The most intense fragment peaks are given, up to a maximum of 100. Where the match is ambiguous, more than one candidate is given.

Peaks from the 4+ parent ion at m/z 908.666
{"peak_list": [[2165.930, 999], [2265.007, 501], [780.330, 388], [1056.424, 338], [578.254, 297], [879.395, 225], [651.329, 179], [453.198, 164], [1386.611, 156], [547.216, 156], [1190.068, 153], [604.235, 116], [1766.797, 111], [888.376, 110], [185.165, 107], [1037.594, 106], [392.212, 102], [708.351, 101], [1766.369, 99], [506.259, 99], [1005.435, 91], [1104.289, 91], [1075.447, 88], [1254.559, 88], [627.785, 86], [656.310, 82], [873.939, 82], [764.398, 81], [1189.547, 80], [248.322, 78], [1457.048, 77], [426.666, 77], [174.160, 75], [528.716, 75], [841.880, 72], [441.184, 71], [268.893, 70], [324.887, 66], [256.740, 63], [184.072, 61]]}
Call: (+26.02)-GGYDQGPPEEVVLVGVFSHQC(+57.02)QDDIVC(+57.02)NNTSGK [0.25] or something else [0.75]
Precursor neutral mass: 3630.635 Da
Peak assignments: {"y4": 392.212, "y5": 506.259, "y7": 780.330, "y8": 879.395, "y15(2+)": 888.376, "y17(2+)": 1005.435, "y19": 2165.930, "y20": 2265.007, "y21(2+)": 1189.547, "b5": 547.216, "b6": 604.235, "b10": 1056.424, "b12": 1254.559, "int PPEE": 453.198}

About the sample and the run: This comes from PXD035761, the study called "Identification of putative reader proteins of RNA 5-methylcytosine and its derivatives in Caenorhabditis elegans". In terms of species, the sample is from Caenorhabditis elegans. Sample details: material: whole worm lysate, RNA bait pulldown; time: gravid adult; medium: NGM plates with E. coli HB101. Peptides were generated by digestion with trypsin. The instrument used was Q Exactive. Peaks come from MaxQuant's processed lists, in which most multiply charged fragments are given as 1+.